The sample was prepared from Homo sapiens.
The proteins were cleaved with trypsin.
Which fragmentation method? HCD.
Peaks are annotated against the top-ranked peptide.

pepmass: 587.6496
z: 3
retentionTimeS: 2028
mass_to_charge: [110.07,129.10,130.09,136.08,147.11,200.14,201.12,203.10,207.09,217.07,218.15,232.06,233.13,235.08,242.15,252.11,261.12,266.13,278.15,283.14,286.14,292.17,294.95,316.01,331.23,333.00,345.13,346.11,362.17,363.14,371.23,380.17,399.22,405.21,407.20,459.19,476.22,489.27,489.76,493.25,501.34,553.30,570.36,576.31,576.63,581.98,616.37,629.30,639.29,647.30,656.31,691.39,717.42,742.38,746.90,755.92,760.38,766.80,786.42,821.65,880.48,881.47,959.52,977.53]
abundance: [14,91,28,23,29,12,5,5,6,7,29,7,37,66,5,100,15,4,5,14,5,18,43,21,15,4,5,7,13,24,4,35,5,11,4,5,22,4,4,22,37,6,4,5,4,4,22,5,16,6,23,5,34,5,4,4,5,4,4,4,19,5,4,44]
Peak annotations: 147.11: y1 +K; 218.15: y2 +A; 331.23: y3 +I; 501.34: y5 +GI; 616.37: y6 +N[Deamidated]; 717.42: y7 +T; 880.48: y8 +Y; 977.53: y9 +P; 489.27: y9²⁺; 691.39: y12²⁺ +LYK; 252.11: b2 +NH; 380.17: b3 +Q; 493.25: b4 +L; 656.31: b5 +Y; 881.47: b7 +KP; 129.10: y1-H2O; 130.09: y1-NH3; 200.14: y2-H2O; 201.12: y2-NH3; 959.52: y9-H2O; 746.90: y13-NH3²⁺; 235.08: b2-NH3; 363.14: b3-NH3; 476.22: b4-NH3; 639.29: b5-NH3; 581.98: precursor-NH3³⁺; 233.13: PY-CO internal; 242.15: QL internal; 261.12: PY internal; 266.13: HQ internal; 286.14: N[Deamidated]GI internal; 292.17: YK internal; 399.22: N[Deamidated]GII internal; 405.21: QLY internal; 647.30: PYTN[Deamidated]GI internal; 110.07: imm. H; 136.08: imm. Y
Candidate sequences:
1) NHQLYKPYTN[Deamidated]GIIAK 0.99
PTMs: deamidation on N10
Formula: C81H125N21O23
Calculated mass: 1759.9257 Da
Bonds covered: 12 of 14
Order taken from the database: N1-H2, G11-I12